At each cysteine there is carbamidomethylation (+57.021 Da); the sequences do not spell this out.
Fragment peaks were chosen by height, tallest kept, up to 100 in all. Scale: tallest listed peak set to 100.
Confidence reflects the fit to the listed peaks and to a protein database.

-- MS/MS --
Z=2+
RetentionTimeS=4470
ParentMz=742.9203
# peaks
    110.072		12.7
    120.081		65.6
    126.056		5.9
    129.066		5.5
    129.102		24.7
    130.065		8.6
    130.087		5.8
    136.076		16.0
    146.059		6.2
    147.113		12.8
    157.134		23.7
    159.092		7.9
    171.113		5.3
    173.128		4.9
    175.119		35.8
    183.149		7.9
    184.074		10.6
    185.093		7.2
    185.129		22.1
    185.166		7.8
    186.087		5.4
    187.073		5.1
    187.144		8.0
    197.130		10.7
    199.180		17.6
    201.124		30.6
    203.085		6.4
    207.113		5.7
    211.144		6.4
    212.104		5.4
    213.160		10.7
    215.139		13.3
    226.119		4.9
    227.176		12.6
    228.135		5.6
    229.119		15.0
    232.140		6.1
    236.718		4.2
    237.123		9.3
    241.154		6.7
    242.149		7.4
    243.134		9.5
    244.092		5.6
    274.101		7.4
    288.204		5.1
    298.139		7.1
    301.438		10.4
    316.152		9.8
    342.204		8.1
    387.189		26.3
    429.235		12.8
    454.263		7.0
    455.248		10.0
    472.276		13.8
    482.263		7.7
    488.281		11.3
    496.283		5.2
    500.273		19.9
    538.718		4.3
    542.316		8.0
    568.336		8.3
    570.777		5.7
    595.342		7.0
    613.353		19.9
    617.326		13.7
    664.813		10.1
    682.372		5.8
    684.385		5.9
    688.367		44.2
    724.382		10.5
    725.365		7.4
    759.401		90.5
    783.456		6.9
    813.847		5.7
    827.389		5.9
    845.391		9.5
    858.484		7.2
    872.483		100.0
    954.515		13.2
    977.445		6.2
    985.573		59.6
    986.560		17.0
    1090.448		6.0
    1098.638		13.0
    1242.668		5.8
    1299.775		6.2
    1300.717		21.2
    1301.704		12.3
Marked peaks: 175.12 (y_1), 288.20 (y_2), 488.28 (y_4), 617.33 (y_5), 688.37 (y_6), 759.40 (y_7), 872.48 (y_8), 985.57 (y_9), 1098.64 (y_10), 1300.72 (y_12), 185.13 (b_2), 387.19 (b_4), 500.27 (b_5), 613.35 (b_6), 482.26 (b_5-H2O), 595.34 (b_6-H2O), 157.13 (a_2), 472.28 (a_5), 199.18 (int LL-CO), 201.12 (int DL-CO), 227.18 (int LL), 229.12 (int DL), 298.14 (int SDL-H2O), 316.15 (int SDL), 342.20 (int DLL), 429.24 (int SDLL)
Proposed sequence: LASDLLLAAEEAIR
Confidence: 99%
Modifications: none | Error: +1.0 ppm | Share of listed intensity explained: 54% | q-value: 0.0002 | Taxon: Danio rerio | Order taken from the database: L1-A2, S3-D4, E11-A12

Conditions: Sample source (organism): Danio rerio. Recorded for this sample: material: gastrointestinal tract. Digestion: trypsin. These are HCD spectra acquired on Q Exactive HF.